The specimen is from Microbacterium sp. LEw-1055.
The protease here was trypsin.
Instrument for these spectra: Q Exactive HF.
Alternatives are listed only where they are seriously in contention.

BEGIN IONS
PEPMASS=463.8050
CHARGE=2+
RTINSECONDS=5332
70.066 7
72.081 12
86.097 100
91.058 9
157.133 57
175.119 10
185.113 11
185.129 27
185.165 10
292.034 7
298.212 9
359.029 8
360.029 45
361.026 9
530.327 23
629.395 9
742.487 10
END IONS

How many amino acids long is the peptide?
Its length is 8 residues.

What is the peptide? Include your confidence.
ALLVLLER - high, 98%

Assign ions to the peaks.
175.119: y1+ +R, 530.327: y4+ +LLE, 629.395: y5+ +V, 742.487: y6+ +L, 185.129: b2+ +AL, 298.212: b3+ +L, 157.133: a2+, 72.081: immonium V, 86.097: immonium L/I

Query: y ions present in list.
y1, y4, y5 and y6.

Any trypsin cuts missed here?
None present.

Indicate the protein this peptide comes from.
L-threonine dehydratase catabolic TdcB (DC432_12350, A0A2T7WA78, Microbacterium testaceum), residues 269 to 276; it is shared, with other genes numbering 3.